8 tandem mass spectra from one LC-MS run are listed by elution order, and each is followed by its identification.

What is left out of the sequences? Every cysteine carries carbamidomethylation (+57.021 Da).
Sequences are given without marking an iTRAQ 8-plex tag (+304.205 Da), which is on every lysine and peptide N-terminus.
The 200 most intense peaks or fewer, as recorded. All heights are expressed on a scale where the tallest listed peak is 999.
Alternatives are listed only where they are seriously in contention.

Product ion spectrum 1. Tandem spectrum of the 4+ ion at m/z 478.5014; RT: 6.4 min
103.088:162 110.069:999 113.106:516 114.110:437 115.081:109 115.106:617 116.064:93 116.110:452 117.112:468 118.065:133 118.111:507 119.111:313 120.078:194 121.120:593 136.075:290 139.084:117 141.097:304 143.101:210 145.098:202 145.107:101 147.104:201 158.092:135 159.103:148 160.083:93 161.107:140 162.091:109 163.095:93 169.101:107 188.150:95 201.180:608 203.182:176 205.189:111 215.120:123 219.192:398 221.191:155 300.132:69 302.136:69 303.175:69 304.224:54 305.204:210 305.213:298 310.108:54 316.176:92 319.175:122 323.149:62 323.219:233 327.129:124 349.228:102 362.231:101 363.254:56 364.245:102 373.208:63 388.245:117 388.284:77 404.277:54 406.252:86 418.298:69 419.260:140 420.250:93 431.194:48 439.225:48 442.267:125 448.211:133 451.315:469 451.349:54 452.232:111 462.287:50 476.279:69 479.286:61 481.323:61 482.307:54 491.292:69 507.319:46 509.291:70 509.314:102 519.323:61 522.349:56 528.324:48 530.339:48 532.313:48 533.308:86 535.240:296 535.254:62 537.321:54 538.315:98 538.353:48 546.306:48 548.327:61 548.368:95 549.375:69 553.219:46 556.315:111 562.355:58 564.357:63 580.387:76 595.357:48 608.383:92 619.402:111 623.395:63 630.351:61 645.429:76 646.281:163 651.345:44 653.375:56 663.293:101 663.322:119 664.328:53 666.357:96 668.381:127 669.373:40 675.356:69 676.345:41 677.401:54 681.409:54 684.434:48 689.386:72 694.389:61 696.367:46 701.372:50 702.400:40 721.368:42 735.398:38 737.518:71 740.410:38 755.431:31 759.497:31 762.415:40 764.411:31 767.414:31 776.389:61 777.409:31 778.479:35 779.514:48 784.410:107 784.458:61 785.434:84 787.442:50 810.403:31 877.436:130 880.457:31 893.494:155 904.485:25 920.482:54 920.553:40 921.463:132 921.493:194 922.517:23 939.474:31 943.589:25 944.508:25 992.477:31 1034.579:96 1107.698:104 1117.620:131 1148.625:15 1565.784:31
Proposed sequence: HNIDHITIQSESGR
Confidence: fairly high, 95%
Modifications: only the fixed ones
Bonds covered: 10 of 13
Fragment matches:
| m/z | ion |
|---|---|
| 110.069 | imm. H |
| 113.106 | reporter |
| 114.110 | reporter |
| 115.106 | reporter |
| 116.110 | reporter |
| 117.112 | reporter |
| 118.111 | reporter |
| 119.111 | reporter |
| 121.120 | reporter |
| 158.092 | y1-NH3 |
| 305.213 | tag ion |
| 319.175 | y3 |
| 323.149 | y6-H2O++ |
| 431.194 | y4-NH3 |
| 439.225 | y8++ |
| 442.267 | b1 |
| 448.211 | y4 |
| 452.232 | b5-H2O++ |
| 528.324 | a2 |
| 535.240 | y5 |
| 538.315 | b2-H2O |
| 556.315 | b2 |
| 646.281 | y6-NH3 |
| 663.293 | y6 |
| 776.389 | y7 |
| 784.410 | b4 |
| 877.436 | y8 |
| 893.494 | a5 |
| 921.493 | b5 |
| 1034.579 | b6 |
| 1117.620 | b7-H2O |

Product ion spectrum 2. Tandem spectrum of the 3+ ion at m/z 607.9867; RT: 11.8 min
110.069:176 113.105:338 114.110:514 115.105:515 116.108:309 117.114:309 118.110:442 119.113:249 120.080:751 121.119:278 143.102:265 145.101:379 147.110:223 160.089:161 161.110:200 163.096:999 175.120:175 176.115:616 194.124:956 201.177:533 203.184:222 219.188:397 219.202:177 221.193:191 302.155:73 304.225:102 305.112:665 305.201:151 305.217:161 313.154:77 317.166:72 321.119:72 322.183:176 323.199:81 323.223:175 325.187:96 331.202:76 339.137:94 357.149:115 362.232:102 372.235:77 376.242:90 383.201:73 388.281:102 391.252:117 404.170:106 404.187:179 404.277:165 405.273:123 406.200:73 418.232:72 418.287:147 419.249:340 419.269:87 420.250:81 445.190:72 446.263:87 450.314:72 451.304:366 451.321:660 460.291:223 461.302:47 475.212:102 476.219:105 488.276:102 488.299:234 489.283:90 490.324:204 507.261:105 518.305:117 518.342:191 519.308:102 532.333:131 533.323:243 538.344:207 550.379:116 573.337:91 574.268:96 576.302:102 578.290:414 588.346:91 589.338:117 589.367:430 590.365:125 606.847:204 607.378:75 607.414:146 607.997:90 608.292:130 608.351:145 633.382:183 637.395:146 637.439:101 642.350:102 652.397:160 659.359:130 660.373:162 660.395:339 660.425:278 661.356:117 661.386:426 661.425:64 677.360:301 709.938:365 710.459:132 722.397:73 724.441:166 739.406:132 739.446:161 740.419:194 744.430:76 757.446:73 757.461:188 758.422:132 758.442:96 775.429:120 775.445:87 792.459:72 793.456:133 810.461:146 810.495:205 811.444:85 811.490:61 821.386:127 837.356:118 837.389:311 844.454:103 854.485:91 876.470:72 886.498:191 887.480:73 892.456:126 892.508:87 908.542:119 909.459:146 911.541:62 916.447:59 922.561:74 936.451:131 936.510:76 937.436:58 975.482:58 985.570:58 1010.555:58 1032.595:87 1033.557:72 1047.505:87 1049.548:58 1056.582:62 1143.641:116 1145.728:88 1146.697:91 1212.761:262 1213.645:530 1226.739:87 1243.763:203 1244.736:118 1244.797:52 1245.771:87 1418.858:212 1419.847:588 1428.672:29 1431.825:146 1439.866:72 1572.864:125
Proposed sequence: LNEPQVCVSTTNR
Confidence: fairly high, 90%
Modifications: only the fixed ones
Bonds covered: 8 of 12
Fragment matches:
| m/z | ion |
|---|---|
| 113.105 | reporter |
| 114.110 | reporter |
| 115.105 | reporter |
| 116.108 | reporter |
| 117.114 | reporter |
| 118.110 | reporter |
| 119.113 | reporter |
| 121.119 | reporter |
| 175.120 | y1 |
| 532.333 | b2 |
| 578.290 | y5 |
| 633.382 | a3 |
| 659.359 | y6-H2O |
| 661.386 | b3 |
| 677.360 | y6 |
| 740.419 | b4-H2O |
| 758.442 | b4 |
| 837.389 | y7 |
| 886.498 | b5 |
| 936.451 | y8 |
| 985.570 | b6 |
| 1047.505 | y9-NH3 |

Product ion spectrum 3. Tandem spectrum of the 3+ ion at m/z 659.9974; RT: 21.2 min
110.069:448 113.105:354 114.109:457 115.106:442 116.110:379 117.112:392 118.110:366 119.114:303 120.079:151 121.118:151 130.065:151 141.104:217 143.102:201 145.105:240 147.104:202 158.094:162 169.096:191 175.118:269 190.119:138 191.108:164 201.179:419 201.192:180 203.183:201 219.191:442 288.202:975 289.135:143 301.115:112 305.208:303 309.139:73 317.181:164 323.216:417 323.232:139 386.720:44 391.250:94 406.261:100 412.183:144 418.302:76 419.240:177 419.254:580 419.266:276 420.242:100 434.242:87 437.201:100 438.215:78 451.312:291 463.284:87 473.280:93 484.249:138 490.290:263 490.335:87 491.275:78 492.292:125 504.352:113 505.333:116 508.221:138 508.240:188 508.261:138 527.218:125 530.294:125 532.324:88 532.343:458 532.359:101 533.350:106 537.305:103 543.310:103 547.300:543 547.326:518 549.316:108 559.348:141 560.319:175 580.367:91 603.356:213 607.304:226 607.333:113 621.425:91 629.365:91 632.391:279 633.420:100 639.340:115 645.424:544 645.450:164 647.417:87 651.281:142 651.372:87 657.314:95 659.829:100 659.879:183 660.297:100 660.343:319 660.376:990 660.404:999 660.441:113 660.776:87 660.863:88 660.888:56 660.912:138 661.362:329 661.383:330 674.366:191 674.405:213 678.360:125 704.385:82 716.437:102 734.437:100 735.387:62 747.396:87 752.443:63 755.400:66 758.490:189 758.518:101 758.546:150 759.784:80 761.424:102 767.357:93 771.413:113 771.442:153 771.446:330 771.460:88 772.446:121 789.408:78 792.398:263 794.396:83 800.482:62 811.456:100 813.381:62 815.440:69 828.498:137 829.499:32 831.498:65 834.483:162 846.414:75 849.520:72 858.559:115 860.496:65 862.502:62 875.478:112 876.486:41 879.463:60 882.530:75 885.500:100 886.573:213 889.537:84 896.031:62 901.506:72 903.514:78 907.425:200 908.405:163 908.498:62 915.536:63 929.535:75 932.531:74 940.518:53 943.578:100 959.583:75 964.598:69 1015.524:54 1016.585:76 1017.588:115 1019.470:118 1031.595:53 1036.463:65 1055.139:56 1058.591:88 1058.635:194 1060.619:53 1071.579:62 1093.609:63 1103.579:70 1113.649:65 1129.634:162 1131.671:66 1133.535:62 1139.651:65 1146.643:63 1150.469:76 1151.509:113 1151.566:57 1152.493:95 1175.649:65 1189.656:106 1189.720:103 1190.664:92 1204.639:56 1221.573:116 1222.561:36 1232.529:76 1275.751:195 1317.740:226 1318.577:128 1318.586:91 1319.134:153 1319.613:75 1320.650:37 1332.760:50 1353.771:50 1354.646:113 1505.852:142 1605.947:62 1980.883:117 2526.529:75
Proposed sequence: NAGLPANEDNAVAMMR
Confidence: high, 99%
Modifications: only the fixed ones
Bonds covered: 11 of 15
Fragment matches:
| m/z | ion |
|---|---|
| 113.105 | reporter |
| 114.109 | reporter |
| 115.106 | reporter |
| 116.110 | reporter |
| 117.112 | reporter |
| 118.110 | reporter |
| 119.114 | reporter |
| 121.118 | reporter |
| 158.094 | y1-NH3 |
| 175.118 | y1 |
| 289.135 | y2-NH3 |
| 419.254 | b1 |
| 437.201 | y3 |
| 490.290 | b2 |
| 508.240 | y4 |
| 530.294 | b3-NH3 |
| 607.304 | y5 |
| 651.281 | y12-NH3++ |
| 792.398 | y7 |
| 811.456 | b6-NH3 |
| 828.498 | b6 |
| 829.499 | b6 isotope |
| 907.425 | y8 |
| 1036.463 | y9 |
| 1071.579 | b8 |
| 1318.577 | y12 |
| 1354.646 | b11-NH3 |

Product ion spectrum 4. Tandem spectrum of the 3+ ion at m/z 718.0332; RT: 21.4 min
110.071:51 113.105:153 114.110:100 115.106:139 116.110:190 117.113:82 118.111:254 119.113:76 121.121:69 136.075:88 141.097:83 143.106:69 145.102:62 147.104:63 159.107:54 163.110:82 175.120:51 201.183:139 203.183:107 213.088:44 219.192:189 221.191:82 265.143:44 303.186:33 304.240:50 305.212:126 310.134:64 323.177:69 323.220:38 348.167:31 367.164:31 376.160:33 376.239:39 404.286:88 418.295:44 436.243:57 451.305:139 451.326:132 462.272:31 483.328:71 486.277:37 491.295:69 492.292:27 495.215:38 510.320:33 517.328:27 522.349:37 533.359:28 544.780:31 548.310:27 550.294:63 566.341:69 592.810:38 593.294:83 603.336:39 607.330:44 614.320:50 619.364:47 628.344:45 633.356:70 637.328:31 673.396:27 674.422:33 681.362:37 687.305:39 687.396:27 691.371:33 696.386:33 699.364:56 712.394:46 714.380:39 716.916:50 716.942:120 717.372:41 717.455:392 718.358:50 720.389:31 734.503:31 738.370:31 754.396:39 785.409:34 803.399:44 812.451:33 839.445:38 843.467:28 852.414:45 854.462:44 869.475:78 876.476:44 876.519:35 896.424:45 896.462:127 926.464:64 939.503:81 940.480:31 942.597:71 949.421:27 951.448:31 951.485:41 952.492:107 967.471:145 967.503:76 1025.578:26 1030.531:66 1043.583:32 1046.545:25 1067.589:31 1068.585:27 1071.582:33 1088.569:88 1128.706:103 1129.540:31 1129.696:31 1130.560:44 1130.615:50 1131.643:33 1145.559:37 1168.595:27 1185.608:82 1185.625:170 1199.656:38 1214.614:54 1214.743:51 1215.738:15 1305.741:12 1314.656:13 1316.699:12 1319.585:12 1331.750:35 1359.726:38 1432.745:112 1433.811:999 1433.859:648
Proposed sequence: MNTSTGAPPDYFDK
Confidence: fairly high, 90%
Modifications: only the fixed ones
Bonds covered: 8 of 13
Fragment matches:
| m/z | ion |
|---|---|
| 113.105 | reporter |
| 114.110 | reporter |
| 115.106 | reporter |
| 116.110 | reporter |
| 117.113 | reporter |
| 118.111 | reporter |
| 119.113 | reporter |
| 121.121 | reporter |
| 136.075 | imm. Y |
| 305.212 | tag ion |
| 451.326 | y1 |
| 544.780 | y6++ |
| 550.294 | b2 |
| 566.341 | y2 |
| 696.386 | y3-NH3 |
| 738.370 | b4 |
| 876.476 | y4 |
| 896.462 | b6 |
| 967.471 | b7 |
| 1088.569 | y6 |
| 1168.595 | y7-NH3 |
| 1185.608 | y7 |

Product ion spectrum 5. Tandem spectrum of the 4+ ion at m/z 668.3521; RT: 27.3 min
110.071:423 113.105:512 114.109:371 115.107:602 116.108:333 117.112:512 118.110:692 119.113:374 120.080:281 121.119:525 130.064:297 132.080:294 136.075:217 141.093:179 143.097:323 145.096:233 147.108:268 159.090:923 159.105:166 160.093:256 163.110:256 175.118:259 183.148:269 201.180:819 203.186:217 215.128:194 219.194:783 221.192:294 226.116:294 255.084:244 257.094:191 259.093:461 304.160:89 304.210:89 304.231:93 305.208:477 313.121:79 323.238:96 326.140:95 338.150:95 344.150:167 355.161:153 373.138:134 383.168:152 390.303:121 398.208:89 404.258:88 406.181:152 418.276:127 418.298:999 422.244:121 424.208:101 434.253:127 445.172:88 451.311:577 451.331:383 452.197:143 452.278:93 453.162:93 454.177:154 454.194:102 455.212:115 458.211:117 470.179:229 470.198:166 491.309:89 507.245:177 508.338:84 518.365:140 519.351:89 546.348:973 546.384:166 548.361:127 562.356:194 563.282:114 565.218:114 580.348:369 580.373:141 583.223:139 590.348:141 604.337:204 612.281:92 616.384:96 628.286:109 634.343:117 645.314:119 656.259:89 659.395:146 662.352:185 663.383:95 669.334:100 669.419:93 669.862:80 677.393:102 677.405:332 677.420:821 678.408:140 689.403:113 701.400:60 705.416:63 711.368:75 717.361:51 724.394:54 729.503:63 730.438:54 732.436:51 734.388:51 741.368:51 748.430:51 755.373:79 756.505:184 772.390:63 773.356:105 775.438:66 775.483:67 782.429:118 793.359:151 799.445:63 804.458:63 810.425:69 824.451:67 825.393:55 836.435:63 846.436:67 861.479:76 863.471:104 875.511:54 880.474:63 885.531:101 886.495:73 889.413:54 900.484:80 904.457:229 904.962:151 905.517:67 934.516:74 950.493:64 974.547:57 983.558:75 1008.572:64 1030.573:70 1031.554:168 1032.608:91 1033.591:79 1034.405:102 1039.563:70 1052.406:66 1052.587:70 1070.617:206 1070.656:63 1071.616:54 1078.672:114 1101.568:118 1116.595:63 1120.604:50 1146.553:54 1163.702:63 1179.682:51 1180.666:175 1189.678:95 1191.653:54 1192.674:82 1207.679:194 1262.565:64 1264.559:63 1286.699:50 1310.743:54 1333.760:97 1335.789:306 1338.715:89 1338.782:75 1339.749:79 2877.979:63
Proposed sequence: LQPIEGAGHMPQEDWPEK
Confidence: high, 99%
Modifications: only the fixed ones
Bonds covered: 12 of 17
Fragment matches:
| m/z | ion |
|---|---|
| 110.071 | imm. H |
| 113.105 | reporter |
| 114.109 | reporter |
| 115.107 | reporter |
| 116.108 | reporter |
| 117.112 | reporter |
| 118.110 | reporter |
| 119.113 | reporter |
| 121.119 | reporter |
| 159.090 | imm. W |
| 160.093 | imm. W isotope |
| 355.161 | int. PQE |
| 373.138 | int. QED |
| 390.303 | a1 |
| 418.298 | b1 |
| 451.311 | y1 |
| 518.365 | a2 |
| 546.348 | b2 |
| 562.356 | y2-H2O |
| 580.373 | y2 |
| 604.337 | b9++ |
| 659.395 | y3-H2O |
| 677.420 | y3 |
| 756.505 | b4 |
| 782.429 | b12++ |
| 885.531 | b5 |
| 904.457 | b14++ |
| 904.962 | b14++ isotope |
| 1052.587 | b8-H2O |
| 1070.617 | b8 |
| 1071.616 | b8 isotope |
| 1179.682 | a9 |
| 1189.678 | b9-H2O |
| 1207.679 | b9 |
| 1338.715 | b10 |

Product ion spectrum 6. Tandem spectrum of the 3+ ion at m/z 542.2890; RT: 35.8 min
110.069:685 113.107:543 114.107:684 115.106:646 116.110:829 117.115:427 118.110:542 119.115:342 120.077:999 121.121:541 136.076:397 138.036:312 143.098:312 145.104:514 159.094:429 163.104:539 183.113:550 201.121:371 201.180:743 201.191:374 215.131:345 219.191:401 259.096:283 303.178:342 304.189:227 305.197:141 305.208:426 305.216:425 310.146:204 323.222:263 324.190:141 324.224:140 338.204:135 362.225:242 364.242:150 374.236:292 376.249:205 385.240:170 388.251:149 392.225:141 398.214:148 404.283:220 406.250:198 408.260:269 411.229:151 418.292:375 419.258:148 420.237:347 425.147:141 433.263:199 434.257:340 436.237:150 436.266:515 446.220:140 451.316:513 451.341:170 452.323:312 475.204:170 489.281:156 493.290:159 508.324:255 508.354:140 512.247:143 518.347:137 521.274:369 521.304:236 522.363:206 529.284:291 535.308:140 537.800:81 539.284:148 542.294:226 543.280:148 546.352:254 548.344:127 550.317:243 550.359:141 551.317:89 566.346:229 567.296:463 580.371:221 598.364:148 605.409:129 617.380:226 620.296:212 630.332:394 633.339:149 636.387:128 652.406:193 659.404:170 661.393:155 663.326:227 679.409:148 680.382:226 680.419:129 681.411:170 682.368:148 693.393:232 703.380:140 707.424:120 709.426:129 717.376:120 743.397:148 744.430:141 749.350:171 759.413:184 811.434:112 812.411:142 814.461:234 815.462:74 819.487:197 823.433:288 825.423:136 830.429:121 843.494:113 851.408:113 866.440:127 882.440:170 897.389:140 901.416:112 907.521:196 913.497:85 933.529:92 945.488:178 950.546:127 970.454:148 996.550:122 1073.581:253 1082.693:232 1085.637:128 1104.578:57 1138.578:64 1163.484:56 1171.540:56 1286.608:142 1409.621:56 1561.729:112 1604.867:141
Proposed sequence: MMIMAITPEQR
Confidence: fairly high, 90%
Modifications: only the fixed ones
Bonds covered: 6 of 10
Fragment matches:
| m/z | ion |
|---|---|
| 113.107 | reporter |
| 114.107 | reporter |
| 115.106 | reporter |
| 116.110 | reporter |
| 117.115 | reporter |
| 118.110 | reporter |
| 119.115 | reporter |
| 121.121 | reporter |
| 303.178 | y2 |
| 305.216 | tag ion |
| 408.260 | a1 |
| 512.247 | y4-NH3 |
| 521.274 | y9-NH3++ |
| 542.294 | precursor+++ |
| 567.296 | b2 |
| 630.332 | y5 |
| 680.382 | b3 |
| 743.397 | y6 |
| 811.434 | b4 |
| 945.488 | y8 |

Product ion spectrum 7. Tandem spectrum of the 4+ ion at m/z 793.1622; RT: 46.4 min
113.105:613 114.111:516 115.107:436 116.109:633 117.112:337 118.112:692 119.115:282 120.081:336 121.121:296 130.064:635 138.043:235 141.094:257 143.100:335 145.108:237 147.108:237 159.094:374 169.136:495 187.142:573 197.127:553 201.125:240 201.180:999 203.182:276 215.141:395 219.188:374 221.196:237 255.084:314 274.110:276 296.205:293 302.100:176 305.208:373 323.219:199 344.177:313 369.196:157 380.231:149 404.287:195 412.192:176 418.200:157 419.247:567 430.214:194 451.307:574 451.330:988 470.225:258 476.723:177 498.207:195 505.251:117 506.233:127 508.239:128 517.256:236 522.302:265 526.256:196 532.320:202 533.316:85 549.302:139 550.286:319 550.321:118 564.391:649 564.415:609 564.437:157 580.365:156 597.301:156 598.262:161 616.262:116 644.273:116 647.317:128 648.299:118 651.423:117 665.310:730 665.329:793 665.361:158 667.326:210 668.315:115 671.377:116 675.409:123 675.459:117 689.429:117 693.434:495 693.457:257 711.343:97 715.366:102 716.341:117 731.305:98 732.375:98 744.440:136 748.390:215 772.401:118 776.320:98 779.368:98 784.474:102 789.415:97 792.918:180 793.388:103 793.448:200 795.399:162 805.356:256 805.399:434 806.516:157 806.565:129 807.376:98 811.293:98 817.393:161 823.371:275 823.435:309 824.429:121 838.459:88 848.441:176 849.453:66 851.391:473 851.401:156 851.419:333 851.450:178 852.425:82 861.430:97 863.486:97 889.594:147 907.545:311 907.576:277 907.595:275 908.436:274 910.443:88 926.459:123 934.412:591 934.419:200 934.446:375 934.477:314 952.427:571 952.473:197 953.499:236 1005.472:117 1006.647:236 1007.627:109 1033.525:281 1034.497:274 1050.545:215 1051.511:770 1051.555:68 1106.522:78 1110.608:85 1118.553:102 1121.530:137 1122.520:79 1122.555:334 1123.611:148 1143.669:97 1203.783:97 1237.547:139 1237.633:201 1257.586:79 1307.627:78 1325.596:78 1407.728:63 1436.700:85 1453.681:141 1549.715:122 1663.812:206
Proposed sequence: NMDWTVADSENVEGDPVVTLELK
Confidence: high, 99%
Modifications: only the fixed ones
Bonds covered: 12 of 22
Organism: Arachis hypogaea
Fragment matches:
| m/z | ion |
|---|---|
| 113.105 | reporter |
| 114.111 | reporter |
| 115.107 | reporter |
| 116.109 | reporter |
| 117.112 | reporter |
| 118.112 | reporter |
| 119.115 | reporter |
| 121.121 | reporter |
| 159.094 | imm. W |
| 344.177 | int. TLE |
| 419.247 | b1 |
| 522.302 | a2 |
| 550.286 | b2 |
| 564.391 | y2 |
| 647.317 | b3-H2O |
| 648.299 | b3-NH3 |
| 665.329 | b3 |
| 693.434 | y3 |
| 806.516 | y4 |
| 851.401 | b4 |
| 907.576 | y5 |
| 934.446 | b5-H2O |
| 1006.647 | y6 |
| 1033.525 | b6-H2O |
| 1034.497 | b6-NH3 |
| 1051.511 | b6 |
| 1122.555 | b7 |
| 1453.681 | b10 |
| 1549.715 | b11-H2O |

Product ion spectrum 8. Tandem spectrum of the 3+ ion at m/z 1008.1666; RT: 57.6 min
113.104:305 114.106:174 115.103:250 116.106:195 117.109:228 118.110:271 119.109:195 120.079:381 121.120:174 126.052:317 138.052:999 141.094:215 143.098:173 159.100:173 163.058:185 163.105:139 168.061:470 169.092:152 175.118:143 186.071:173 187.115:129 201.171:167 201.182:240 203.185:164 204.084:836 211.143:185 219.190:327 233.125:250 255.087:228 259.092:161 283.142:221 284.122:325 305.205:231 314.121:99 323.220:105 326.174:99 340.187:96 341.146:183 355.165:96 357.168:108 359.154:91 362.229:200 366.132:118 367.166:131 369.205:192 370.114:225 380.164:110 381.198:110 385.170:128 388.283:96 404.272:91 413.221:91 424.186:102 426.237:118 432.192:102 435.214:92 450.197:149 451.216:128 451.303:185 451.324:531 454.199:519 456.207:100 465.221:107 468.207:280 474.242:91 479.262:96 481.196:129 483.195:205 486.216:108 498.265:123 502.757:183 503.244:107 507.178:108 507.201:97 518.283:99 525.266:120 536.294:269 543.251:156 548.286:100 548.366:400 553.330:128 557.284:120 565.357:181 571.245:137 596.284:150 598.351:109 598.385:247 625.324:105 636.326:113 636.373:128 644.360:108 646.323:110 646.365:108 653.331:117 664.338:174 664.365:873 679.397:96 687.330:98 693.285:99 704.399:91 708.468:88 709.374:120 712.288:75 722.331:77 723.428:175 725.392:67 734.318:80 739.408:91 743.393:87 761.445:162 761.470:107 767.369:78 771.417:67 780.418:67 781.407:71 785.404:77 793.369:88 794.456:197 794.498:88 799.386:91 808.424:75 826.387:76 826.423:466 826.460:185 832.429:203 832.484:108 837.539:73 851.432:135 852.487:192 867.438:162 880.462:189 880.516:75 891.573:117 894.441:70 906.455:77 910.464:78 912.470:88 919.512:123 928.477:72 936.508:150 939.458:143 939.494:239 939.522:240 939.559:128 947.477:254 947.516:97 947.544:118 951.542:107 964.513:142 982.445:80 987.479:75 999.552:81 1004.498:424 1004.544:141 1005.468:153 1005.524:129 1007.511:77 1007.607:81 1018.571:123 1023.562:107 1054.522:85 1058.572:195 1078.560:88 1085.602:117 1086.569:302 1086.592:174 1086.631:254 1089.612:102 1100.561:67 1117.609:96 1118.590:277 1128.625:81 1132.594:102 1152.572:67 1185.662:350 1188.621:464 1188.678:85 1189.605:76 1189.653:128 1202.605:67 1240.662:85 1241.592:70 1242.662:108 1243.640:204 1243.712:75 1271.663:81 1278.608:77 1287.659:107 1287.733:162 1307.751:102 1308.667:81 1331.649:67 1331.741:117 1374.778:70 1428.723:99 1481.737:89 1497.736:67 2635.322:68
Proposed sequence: GFTSELFVPYMDPTDAWYFK
Confidence: fairly high, 90%
Modifications: only the fixed ones
Bonds covered: 10 of 19
Fragment matches:
| m/z | ion |
|---|---|
| 113.104 | reporter |
| 114.106 | reporter |
| 115.103 | reporter |
| 116.106 | reporter |
| 117.109 | reporter |
| 118.110 | reporter |
| 119.109 | reporter |
| 121.120 | reporter |
| 362.229 | b1 |
| 451.324 | y1 |
| 598.385 | y2 |
| 761.445 | y3 |
| 808.424 | b5-H2O |
| 826.423 | b5 |
| 939.522 | b6 |
| 947.544 | y4 |
| 1018.571 | y5 |
| 1086.569 | b7 |
| 1185.662 | b8 |
| 1428.723 | y9-H2O |

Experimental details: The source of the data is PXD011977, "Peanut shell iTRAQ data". The sample analysed here came from Arachis hypogaea. Conditions of this sample: run type: fraction series; material: shell; extract: high-pH reversed-phase peptide fraction; itraq channels: mixed treatment conditions. enzyme=trypsin. These spectra were measured on TripleTOF 5600.